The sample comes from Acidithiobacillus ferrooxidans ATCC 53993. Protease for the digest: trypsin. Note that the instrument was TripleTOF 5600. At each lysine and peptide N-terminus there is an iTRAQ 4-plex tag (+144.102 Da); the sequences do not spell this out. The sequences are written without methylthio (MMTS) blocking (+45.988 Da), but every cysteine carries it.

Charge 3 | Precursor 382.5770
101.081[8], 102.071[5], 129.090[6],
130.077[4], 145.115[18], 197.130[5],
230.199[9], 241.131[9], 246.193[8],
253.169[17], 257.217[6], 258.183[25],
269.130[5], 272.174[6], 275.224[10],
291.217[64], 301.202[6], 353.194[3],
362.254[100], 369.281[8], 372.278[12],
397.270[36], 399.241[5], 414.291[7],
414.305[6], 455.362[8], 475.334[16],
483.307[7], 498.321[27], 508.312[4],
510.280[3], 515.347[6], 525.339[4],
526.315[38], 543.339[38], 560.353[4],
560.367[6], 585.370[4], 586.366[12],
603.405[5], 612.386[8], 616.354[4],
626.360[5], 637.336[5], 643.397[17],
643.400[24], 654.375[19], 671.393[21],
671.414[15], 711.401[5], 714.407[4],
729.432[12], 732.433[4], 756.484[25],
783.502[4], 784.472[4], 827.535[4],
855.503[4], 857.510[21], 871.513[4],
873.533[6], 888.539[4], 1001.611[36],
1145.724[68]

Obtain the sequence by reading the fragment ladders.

Precursor m/z 382.5770 at 3+ works out to 1144.709 Da neutral mass.

The y-ion series, read from the C-terminus, with a start of 19.018 (water plus a proton):
y1 291.217: +272.199 = K(+144.10)
y2 362.254: +71.037 = A
y3 475.334: +113.080 = L/I
y4 603.405: +128.071 = Q
y5 732.433: +129.028 = E
y6 888.539: +156.106 = R
Step from the last y ion to MH+: 257.18 = L/I with the terminal +144.10

b series (read from the N-terminus; start 1.007, a proton):
b2 414.291: +413.284 = perhaps L/I + R, after taking off the terminal +144.10 (order unknown)
b3 543.339: +129.048 = E
b4 671.393: +128.054 = Q
b5 784.472: +113.079 = L/I
b6 855.503: +71.031 = A
From: last b ion; to: whole peptide (MH+ - H2O); difference: 272.20 = K(+144.10)

Assigned peptide LREQLAK, theoretical mass 1144.717 Da. The mass differences alone cannot distinguish L from I.

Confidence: 99%
Identified fragments: y1 (291.217) | y2 (362.254) | y3 (475.334) | y4 (603.405) | y5 (732.433) | y6 (888.539) | b2 (414.291) | b3 (543.339) | b3(2+) (272.174) | b4 (671.393) | b5 (784.472) | b6 (855.503) | y4-NH3 (586.366) | y6-NH3 (871.513) | b2-NH3 (397.270) | b3-NH3 (526.315) | b4-NH3 (654.375) | a1 (230.199) | a3 (515.347) | a4 (643.400) | a5 (756.484) | precursor (1145.724)